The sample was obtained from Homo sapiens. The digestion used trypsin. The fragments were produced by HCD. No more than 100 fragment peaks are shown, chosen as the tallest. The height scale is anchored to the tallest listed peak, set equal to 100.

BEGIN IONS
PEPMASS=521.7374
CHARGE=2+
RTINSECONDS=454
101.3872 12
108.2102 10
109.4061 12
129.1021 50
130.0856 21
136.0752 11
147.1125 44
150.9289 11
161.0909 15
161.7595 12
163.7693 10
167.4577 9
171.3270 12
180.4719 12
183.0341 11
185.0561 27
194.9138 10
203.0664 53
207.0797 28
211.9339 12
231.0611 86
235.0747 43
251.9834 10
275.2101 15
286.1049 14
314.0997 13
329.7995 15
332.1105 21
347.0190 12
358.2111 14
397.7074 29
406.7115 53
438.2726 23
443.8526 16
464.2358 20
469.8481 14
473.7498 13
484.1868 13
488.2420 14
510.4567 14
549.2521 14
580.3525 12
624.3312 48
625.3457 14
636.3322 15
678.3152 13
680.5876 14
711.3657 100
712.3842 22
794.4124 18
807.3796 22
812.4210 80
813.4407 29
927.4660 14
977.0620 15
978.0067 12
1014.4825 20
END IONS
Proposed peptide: N[Deamidated]DTSGEYKK
Match confidence: high
Competing matches: none found
Modified residues: deamidation on N1
Molecular formula: C43H67N11O19
Theoretical neutral mass: 1041.4615 Da
Explained intensity: 51%
Bond coverage: 6 of 8
Residues the ladder does not order: N1-D2, G5-E6
Ion assignments:
| m/z | ion |
|---|---|
| 147.11 | y1 |
| 275.21 | y2 |
| 438.27 | y3 |
| 624.33 | y5 |
| 711.37 | y6 |
| 812.42 | y7 |
| 406.71 | y7 2+ |
| 231.06 | b2 |
| 332.11 | b3 |
| 129.10 | y1-H2O |
| 130.09 | y1-NH3 |
| 794.41 | y7-H2O |
| 397.71 | y7-H2O 2+ |
| 314.10 | b3-H2O |
| 203.07 | a2 |
| 136.08 | imm(Y) |